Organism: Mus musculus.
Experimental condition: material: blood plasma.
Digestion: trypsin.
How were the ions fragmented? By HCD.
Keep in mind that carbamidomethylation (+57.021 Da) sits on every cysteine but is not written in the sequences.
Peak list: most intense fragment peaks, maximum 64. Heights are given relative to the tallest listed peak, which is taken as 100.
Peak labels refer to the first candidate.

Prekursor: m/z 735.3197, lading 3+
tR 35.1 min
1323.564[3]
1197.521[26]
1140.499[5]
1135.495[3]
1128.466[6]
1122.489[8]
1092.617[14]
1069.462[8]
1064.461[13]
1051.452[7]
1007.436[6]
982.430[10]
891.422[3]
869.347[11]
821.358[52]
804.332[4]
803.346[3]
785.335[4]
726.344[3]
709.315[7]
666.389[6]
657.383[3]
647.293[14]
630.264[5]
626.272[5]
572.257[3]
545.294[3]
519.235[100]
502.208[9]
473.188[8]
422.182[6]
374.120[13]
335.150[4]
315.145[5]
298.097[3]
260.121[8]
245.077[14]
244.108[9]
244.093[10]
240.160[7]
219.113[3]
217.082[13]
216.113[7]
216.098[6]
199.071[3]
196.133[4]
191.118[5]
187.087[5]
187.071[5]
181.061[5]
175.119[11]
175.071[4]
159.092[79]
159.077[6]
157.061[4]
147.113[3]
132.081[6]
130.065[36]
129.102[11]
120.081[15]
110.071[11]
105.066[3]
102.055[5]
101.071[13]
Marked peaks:
m/z 101.071: immonium Q
m/z 102.055: immonium E
m/z 110.071: immonium H
m/z 157.061: int(SS-H2O)
m/z 159.077: int(SA)
m/z 159.092: immonium W
m/z 175.071: int(SS)
m/z 175.119: y1
m/z 216.098: int(SQ)
m/z 216.113: int(GW-CO)
m/z 217.082: a2
m/z 244.108: int(GW)
m/z 245.077: b2
m/z 260.121: y4^2
m/z 298.097: int(HC)
m/z 315.145: y5-H2O^2
m/z 335.150: y2
m/z 374.120: b3
m/z 422.182: y3
m/z 473.188: b4
m/z 502.208: y4-NH3
m/z 519.235: y4
m/z 572.257: b5
m/z 630.264: y5-NH3
m/z 647.293: y5
m/z 709.315: b6
m/z 803.346: y7-H2O
m/z 804.332: y7-NH3
m/z 821.358: y7
m/z 869.347: b7
m/z 982.430: b8
m/z 1007.436: y8
m/z 1051.452: b9-H2O
m/z 1064.461: y9
m/z 1069.462: b9
m/z 1122.489: b10-H2O
m/z 1135.495: y10
m/z 1140.499: b10
m/z 1197.521: b11
Ranking: {"DEEVVHCLSAGWSSQPSCR": "near certain"}
PTMs: only the fixed ones
Formula: C90H138N28O33S2
Calculated monoisotopic mass: 2202.9423 Da
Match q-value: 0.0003
Protein match: Coagulation factor XIII B chain (F13b, Q07968)
Species: Mus musculus
Measured neutral mass: 2202.937 Da
Residues the ladder does not order: D1-E2